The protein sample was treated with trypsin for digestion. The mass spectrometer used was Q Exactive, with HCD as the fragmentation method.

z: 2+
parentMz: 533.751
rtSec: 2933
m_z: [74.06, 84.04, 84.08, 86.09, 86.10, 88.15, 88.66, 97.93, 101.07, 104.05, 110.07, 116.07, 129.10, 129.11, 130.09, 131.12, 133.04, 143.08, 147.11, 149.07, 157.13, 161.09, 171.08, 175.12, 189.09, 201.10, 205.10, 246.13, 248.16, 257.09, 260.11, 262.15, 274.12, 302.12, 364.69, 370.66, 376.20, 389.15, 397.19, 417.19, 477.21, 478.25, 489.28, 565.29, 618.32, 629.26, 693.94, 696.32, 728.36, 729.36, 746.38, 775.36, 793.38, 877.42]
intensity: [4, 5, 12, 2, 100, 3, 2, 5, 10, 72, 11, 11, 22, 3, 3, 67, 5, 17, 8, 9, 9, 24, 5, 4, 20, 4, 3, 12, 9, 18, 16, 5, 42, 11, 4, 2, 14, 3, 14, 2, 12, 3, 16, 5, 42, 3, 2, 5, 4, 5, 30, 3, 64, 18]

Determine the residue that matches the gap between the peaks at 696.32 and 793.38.
Subtraction gives 97.06, which matches the residue mass of proline (P) (97.05).

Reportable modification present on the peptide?
Reportable modification: yes; carbamidomethylation on C2.

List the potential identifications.
IC[Carbamidomethyl]PMSTETK
Confidence: firm, 99%
Could also be: none close

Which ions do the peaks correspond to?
[(86.10, "imm. L/I"), (104.05, "imm. M"), (793.38, "y7"), (274.12, "b2"), (161.09, "internal ST-CO"), (129.10, "y1-H2O"), (189.09, "internal ST"), (397.19, "y7++"), (246.13, "a2"), (84.08, "imm. K-NH3"), (477.21, "y8++"), (248.16, "y2"), (147.11, "y1"), (171.08, "internal ST-H2O"), (565.29, "y5"), (133.04, "imm. C(cam)"), (84.04, "imm. E-H2O"), (696.32, "y6"), (74.06, "imm. T"), (130.09, "y1-NH3"), (478.25, "y4"), (775.36, "y7-H2O")]

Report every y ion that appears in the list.
y1, y2, y4, y5, y6, y7 and y8.

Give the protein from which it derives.
Counting factor associated protein D (NEMVEDRAFT_v1g185623, A7S4P4), residues 88 to 96.

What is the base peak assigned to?
m/z 86.10, ion imm. L/I, the immonium ion of leucine or isoleucine.